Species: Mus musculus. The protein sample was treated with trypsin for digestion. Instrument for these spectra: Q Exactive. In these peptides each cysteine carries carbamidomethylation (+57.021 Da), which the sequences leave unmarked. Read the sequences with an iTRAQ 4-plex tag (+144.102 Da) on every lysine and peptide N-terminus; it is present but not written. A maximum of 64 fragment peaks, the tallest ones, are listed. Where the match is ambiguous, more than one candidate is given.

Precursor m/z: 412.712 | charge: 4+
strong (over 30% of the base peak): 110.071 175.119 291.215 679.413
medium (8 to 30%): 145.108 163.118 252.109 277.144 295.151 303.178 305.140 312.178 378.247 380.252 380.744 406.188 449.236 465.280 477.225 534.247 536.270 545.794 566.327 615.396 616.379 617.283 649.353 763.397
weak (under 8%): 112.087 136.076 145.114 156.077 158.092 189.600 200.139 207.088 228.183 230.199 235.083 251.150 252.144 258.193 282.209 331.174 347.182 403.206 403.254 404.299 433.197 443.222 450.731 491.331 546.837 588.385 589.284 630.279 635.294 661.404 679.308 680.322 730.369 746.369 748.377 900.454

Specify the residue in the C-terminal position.
R, arginine.

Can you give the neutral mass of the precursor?
From (m/z − 1.00728) × 4 we get 1646.819 Da.

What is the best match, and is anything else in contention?
CTAGTLHNLSHHR
Probability correct: 0.99
Also possible: -

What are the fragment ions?
imm H = 110.071, y1 = 175.119, intact tag = 145.108, y2 = 312.178, y6 = 763.397, b4 = 534.247, y4 = 536.270, b5-H2O = 617.283, b1 = 305.140, int HN = 252.109, b2 = 406.188, y3 = 449.236, y5 = 649.353, a1 = 277.144, y2-NH3 = 295.151, b3 = 477.225, y1-NH3 = 158.092, y6-NH3 = 746.369, int LH = 251.150, b5 = 635.294, b6-H2O = 730.369, y7++ = 450.731, b6 = 748.377, imm R-NH3 = 112.087, b7++ = 443.222, y7 = 900.454

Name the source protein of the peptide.
Catenin beta-1 (Ctnnb1, Q02248), residues 213 to 225.

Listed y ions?
y1, y2, y3, y4, y5, y6 and y7.